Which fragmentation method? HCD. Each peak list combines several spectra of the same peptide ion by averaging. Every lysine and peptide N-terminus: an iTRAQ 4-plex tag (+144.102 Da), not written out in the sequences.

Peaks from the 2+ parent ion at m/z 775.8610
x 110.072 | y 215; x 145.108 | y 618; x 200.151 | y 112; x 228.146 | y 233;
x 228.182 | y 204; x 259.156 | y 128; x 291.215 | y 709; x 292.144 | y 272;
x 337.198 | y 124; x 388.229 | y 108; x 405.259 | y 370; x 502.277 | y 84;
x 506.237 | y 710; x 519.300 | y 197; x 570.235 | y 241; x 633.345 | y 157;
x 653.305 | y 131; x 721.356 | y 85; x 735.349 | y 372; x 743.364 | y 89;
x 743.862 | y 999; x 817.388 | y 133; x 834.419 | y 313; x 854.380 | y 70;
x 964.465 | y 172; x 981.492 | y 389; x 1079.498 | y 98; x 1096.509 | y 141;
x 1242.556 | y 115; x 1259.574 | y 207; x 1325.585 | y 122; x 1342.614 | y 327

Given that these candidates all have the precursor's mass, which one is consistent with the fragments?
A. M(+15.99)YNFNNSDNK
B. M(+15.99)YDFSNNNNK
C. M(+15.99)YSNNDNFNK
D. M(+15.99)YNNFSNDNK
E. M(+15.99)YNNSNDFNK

B
Matches among the b and y ions: 6 for A, 10 for B, 5 for C, 6 for D and 5 for E.

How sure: secure
Identified fragments:
  291.215 y1
  405.259 y2
  519.300 y3
  633.345 y4
  834.419 y6
  981.492 y7
  1096.509 y8
  1259.574 y9
  292.144 b1
  570.235 b3
  388.229 y2-NH3
  502.277 y3-NH3
  817.388 y6-NH3
  964.465 y7-NH3
  1079.498 y8-NH3
  1242.556 y9-NH3
  506.237 b3-CH4SO
  653.305 b4-CH4SO
  854.380 b6-CH4SO
  743.862 precursor-CH4SO^2
  145.108 cleaved tag